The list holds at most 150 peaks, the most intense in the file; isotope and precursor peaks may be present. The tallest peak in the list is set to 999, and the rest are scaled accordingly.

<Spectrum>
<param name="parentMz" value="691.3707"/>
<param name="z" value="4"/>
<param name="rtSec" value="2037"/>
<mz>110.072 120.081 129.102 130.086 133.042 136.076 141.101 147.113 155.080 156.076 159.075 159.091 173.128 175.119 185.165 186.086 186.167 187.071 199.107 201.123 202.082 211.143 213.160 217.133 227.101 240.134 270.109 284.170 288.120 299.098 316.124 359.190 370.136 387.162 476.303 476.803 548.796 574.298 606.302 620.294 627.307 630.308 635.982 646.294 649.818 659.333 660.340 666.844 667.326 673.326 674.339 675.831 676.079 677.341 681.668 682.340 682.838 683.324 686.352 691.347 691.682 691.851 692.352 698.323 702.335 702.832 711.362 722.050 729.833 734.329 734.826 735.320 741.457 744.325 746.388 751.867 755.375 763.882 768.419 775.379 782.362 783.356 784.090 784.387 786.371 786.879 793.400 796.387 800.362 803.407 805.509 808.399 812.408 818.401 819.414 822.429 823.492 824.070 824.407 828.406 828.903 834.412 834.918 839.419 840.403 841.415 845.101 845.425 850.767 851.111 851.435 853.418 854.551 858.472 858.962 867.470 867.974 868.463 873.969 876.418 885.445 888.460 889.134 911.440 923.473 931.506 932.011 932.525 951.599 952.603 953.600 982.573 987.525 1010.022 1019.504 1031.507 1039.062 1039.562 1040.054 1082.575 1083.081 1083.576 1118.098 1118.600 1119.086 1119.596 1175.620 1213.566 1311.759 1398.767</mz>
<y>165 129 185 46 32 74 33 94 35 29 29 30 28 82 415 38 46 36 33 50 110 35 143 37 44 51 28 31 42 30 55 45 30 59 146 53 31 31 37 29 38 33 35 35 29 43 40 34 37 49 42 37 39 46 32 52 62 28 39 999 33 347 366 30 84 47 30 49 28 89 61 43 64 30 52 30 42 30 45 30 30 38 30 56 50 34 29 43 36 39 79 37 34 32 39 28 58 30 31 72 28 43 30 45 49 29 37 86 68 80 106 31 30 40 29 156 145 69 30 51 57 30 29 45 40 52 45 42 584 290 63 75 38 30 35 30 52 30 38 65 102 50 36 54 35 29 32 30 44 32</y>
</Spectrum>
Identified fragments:
y1: 147.113
y3: 359.190
y6: 741.457
y7: 854.551
y8: 951.599
y8²⁺: 476.303
y11: 1311.759
y12: 1398.767
y13²⁺: 768.419
y15²⁺: 867.470
y16²⁺: 931.506
y18²⁺: 1039.062
y19²⁺: 1082.575
y19³⁺: 722.050
y20²⁺: 1118.098
y23³⁺: 850.767
y24³⁺: 888.460
b2: 213.160
b7: 686.352
b13²⁺: 682.838
y1-H2O: 129.102
y1-NH3: 130.086
y15-H2O²⁺: 858.472
y15-NH3²⁺: 858.962
b8-H2O: 755.375
b13-NH3²⁺: 674.339
a2: 185.165
int. AS: 159.075
int. LS-CO: 173.128
int. NA: 186.086
int. PT: 199.107
int. LS: 201.123
int. SN: 202.082
int. IP: 211.143
int. SNN: 316.124
int. SNNA: 387.162
imm. H: 110.072
imm. C(cam): 133.042
a2+i: 186.167
y8²⁺+i: 476.803
y15²⁺+i: 867.974
y16²⁺+i: 932.011
y8+i: 952.603
y8+2i: 953.600
y18²⁺+i: 1039.562
y19²⁺+i: 1083.081
y19²⁺+2i: 1083.576
y20²⁺+i: 1118.600
Peptide matches: {"VLSNNASSQKPTHSSC(+57.02)IPLLRLPDK": "99%"}
Calculated monoisotopic mass: 2761.4545 Da
Backbone bonds with an ion: 15 of 24

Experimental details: Experimental condition: run type: standard. Fragmentation by HCD. Source: synthetic peptides.